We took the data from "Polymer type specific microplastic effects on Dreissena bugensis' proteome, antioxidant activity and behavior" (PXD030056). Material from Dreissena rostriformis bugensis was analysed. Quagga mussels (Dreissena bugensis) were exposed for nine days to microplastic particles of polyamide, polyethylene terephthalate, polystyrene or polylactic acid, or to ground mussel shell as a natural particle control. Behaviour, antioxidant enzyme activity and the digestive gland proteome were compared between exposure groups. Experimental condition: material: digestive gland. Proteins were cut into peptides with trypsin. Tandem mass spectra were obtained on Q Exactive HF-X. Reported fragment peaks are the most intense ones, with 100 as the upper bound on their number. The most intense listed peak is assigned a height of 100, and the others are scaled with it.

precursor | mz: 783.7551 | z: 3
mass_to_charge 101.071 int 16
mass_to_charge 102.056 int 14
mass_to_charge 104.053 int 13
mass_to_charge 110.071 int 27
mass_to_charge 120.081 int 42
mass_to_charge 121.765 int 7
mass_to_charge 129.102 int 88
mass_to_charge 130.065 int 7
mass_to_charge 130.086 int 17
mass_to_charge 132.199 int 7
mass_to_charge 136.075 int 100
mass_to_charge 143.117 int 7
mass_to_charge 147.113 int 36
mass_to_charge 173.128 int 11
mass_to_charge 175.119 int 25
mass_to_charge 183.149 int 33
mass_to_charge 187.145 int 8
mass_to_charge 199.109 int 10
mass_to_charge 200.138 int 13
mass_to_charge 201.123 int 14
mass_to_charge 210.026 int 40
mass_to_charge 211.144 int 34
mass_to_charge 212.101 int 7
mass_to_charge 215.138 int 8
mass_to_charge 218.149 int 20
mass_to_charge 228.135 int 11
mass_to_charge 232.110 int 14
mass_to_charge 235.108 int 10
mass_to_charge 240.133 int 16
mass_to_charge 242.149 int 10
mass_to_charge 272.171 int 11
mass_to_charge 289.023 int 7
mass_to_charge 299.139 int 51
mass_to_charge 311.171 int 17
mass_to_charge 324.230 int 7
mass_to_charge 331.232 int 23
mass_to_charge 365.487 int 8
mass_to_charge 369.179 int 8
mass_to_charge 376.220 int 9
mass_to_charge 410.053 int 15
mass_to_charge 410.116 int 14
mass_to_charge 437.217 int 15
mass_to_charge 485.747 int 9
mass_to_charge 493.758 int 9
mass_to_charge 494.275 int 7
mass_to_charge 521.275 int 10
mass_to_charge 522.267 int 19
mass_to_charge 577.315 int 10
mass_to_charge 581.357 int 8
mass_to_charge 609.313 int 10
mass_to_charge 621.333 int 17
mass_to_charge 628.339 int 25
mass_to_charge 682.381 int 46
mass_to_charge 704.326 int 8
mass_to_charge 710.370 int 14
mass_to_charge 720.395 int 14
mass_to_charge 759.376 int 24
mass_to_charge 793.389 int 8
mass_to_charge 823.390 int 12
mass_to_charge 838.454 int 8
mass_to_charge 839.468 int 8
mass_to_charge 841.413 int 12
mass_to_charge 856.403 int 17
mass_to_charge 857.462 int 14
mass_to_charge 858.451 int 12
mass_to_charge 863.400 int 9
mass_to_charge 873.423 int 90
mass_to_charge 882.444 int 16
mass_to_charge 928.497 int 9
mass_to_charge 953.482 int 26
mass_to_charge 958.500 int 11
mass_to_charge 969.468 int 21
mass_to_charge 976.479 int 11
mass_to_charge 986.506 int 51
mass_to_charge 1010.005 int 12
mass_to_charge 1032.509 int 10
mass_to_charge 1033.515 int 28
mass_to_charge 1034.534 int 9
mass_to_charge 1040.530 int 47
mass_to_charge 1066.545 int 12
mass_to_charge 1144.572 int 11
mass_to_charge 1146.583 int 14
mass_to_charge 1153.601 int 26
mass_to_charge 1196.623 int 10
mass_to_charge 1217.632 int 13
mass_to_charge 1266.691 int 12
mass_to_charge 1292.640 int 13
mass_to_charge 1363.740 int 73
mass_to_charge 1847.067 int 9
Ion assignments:
147.113 y1 +K
218.149 y2 +A
331.232 y3 +I
609.313 y5 +YD
710.370 y6 +T
838.454 y7 +K
953.482 y8 +D
1040.530 y9 +S
1153.601 y10 +L
577.315 y10 2+
1266.691 y11 +I
1363.740 y12 +P
682.381 y12 2+
628.339 b7
759.376 b8 +M
873.423 b9 +N
437.217 b9 2+
986.506 b10 +I
493.758 b10 2+
1196.623 b12 +PI
1010.005 b19 2+
1066.545 b20 2+ +I
129.102 y1-H2O
130.086 y1-NH3
200.138 y2-H2O
201.123 y2-NH3
240.133 b2-NH3
120.081 b2-H2O 2+
856.403 b9-NH3
969.468 b10-NH3
183.149 internal-IP-CO
211.144 internal-IP
228.135 internal-NI
101.071 immonium Q
104.053 immonium M
136.075 immonium Y
Likeliest peptide: KQGGLGSMNIPILSDKTYDIAK, 99%
Matched intensity: 60%
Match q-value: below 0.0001
Precursor neutral mass: 2348.243 Da
Order taken from the database: K1-S7, Y18-D19